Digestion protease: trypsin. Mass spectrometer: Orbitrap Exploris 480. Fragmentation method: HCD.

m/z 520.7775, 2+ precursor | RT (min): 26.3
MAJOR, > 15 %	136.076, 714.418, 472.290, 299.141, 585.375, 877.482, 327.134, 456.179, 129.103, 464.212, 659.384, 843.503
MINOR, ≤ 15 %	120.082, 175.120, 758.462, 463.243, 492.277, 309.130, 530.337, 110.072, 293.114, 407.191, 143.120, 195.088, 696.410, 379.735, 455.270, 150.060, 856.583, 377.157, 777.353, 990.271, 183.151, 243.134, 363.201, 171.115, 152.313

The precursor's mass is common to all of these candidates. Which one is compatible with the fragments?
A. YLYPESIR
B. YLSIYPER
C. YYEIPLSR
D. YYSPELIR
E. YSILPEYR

Answer C: YYEIPLSR.

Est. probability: 0.99
Peak labels: {"175.12": "y1", "472.29": "y4", "585.38": "y5", "714.42": "y6", "877.48": "y7", "327.13": "b2", "456.18": "b3", "696.41": "y6-H2O", "299.14": "a2", "243.13": "internal EI", "293.11": "internal YE", "136.08": "imm(Y)"}